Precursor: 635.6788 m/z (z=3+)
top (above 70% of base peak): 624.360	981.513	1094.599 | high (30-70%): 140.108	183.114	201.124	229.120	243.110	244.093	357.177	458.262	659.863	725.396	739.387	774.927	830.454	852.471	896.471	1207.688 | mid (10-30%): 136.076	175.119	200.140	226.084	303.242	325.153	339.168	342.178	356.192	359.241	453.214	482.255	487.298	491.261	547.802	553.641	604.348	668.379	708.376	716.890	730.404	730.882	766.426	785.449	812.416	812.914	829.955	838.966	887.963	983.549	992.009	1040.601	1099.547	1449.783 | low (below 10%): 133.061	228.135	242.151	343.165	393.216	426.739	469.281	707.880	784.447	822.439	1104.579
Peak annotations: 175.12 y1, 359.24 y2, 487.30 y3, 624.36 y4, 739.39 y5, 852.47 y6, 426.74 y6(2+), 981.51 y7, 491.26 y7(2+), 1094.60 y8, 547.80 y8(2+), 1207.69 y9, 604.35 y9(2+), 668.38 y10(2+), 1449.78 y11, 725.40 y11(2+), 774.93 y12(2+), 838.97 y13(2+), 896.47 y14(2+), 229.12 b2, 357.18 b3, 482.26 y7-H2O(2+), 659.86 y10-NH3(2+), 716.89 y11-NH3(2+), 829.96 y13-H2O(2+), 830.45 y13-NH3(2+), 887.96 y14-NH3(2+), 339.17 b3-H2O, 201.12 a2, 200.14 internal QV-CO, 228.14 internal QV, 242.15 internal QL, 243.11 internal NQ, 244.09 internal DQ, 342.18 internal QVN, 343.17 internal DQV, 356.19 internal NQL, 469.28 internal NQLL
Possible identities:
  IDQVNQLLELDHQK(prop)R (0.90)
Error: +1.6 ppm; Matched intensity: 74%; Bond coverage: 14 of 14

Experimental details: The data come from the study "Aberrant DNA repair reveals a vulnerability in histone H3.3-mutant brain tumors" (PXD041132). The sample derives from Homo sapiens. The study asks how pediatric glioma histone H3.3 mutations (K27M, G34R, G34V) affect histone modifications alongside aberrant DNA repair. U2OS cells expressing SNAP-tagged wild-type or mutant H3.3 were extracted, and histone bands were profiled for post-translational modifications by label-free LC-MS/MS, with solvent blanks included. Experimental condition: strain: U2OS; material: cells (histone gel bands from total extract). Protease used: trypsin. Measured on Q Exactive HF (HCD).